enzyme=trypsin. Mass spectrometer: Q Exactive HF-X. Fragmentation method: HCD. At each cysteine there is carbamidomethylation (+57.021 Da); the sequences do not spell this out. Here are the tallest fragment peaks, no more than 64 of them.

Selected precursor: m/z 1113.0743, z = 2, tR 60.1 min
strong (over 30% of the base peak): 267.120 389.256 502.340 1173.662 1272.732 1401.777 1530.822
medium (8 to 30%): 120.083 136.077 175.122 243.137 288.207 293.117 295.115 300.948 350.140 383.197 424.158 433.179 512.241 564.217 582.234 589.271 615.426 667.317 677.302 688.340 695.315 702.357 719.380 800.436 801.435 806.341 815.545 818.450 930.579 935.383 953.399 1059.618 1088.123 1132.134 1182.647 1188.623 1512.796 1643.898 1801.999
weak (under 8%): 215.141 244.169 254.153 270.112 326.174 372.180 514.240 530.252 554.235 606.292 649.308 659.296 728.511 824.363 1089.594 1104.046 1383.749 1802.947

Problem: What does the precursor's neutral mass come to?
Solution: 2224.134 Da, the result of (m/z minus 1.00728) times 2.

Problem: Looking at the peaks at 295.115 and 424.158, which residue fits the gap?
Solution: A gap of 129.043 fits glutamate (E), residue mass 129.043.

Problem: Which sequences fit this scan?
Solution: MYEGTLEEVNEDSLILTIR
Match probability: 99%
Could also be: n/a

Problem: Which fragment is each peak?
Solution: [(175.122, "y1"), (288.207, "y2"), (389.256, "y3"), (502.340, "y4"), (615.426, "y5"), (728.511, "y6"), (815.545, "y7"), (930.579, "y8"), (1059.618, "y9"), (1173.662, "y10"), (1272.732, "y11"), (1401.777, "y12"), (1530.822, "y13"), (1643.898, "y14"), (295.115, "b2"), (424.158, "b3"), (582.234, "b5"), (695.315, "b6"), (824.363, "b7"), (953.399, "b8"), (564.217, "b5-H2O"), (677.302, "b6-H2O"), (267.120, "a2"), (554.235, "a5"), (667.317, "a6"), (215.141, "int(TL)"), (243.137, "int(LE)"), (293.117, "int(YE)"), (350.140, "int(YEG)"), (372.180, "int(LEE)"), (136.077, "Imm-Y")]

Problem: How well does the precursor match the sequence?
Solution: Since the calculated m/z is 1113.0539, the error works out to +18.3 ppm.

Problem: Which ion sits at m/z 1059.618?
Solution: Ion: y9. m/z: 1059.618. Corresponds to the last 9 residues (EDSLILTIR), charge 1+.